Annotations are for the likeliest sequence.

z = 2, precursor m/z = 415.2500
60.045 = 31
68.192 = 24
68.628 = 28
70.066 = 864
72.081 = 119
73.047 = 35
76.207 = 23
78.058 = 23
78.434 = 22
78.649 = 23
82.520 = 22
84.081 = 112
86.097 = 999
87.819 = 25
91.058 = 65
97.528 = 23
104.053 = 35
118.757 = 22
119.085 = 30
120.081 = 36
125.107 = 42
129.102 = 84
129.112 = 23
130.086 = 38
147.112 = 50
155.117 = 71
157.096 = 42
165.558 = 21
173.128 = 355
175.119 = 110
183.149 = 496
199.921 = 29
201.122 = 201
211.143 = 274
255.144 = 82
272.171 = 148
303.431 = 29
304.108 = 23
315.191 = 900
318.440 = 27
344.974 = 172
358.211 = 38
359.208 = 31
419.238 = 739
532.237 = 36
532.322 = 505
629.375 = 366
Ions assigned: 175.12 [y1], 272.17 [y2], 419.24 [y3], 532.32 [y4], 629.38 [y5], 315.19 [y5++], 201.12 [b2], 255.14 [y2-NH3], 173.13 [a2], 183.15 [int PL-CO], 211.14 [int PL], 358.21 [int PLF], 60.05 [imm(S)], 70.07 [imm(P)], 86.10 [imm(L/I)], 120.08 [imm(F)], 129.11 [imm(R)]
Rank 1: LSPLFPR
ID confidence: 0.99
Theoretical neutral mass: 828.4858 Da | Explained intensity: 82% | Protein's organism: Bacillus atrophaeus

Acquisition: Species sampled: Bacillus atrophaeus ATCC 9372. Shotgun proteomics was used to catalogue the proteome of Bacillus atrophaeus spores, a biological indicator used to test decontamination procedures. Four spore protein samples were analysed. Sample details: strain: ATCC 9372; material: spores; extract: SDS-PAGE single band, trypsin digest. enzyme=trypsin. The spectra were recorded on Q Exactive HF.